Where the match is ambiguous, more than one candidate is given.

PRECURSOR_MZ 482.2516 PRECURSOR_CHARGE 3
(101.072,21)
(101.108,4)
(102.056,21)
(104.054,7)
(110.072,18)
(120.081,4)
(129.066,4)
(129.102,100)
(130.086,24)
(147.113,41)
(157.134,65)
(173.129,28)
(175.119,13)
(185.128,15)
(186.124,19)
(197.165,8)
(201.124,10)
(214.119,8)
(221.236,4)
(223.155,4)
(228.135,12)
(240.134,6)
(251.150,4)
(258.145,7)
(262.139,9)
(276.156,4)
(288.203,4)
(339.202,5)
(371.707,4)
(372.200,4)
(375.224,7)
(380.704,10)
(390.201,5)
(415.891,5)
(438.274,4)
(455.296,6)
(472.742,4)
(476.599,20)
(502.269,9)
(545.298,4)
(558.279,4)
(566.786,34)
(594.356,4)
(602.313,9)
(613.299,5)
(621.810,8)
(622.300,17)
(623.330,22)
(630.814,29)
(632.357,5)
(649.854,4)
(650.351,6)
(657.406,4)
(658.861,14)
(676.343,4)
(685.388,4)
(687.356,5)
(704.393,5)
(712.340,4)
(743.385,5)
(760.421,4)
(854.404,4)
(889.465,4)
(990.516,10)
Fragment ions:
ion	m/z
imm Q	101.072
imm K	101.108
imm E	102.056
y1-H2O	129.102
y1-NH3	130.086
y1	147.113
a2	157.134
b2	185.128
y2-H2O	258.145
y2	276.156
y3	390.201
y9-NH3(2+)	558.279
y9(2+)	566.786
y10-H2O(2+)	621.810
y10-NH3(2+)	622.300
y10(2+)	630.814
y11(2+)	687.356
Peptide candidates:
#1 ALQTERNELNEK (99%)
Mods: none
Explained intensity: 53%
Bonds covered: 6 of 11
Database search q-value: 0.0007
Protein's organism: Homo sapiens
Stretches of unproven order: T4-L9
Probable co-eluting peptide: KLNVTEQEKIDK/3 at m/z 482.27, with y2 262.139, y3 375.224, b4 455.296, b6 685.388, y6 760.421, y7 889.465, y8 990.516

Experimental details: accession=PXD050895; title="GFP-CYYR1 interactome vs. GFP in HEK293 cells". In terms of species, the sample is from Homo sapiens. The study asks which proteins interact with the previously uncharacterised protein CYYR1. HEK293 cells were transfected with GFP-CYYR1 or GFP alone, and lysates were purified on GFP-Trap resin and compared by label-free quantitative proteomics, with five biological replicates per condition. The enzyme used for digestion was trypsin. The mass spectrometer used was Q Exactive HF-X, with HCD as the fragmentation method.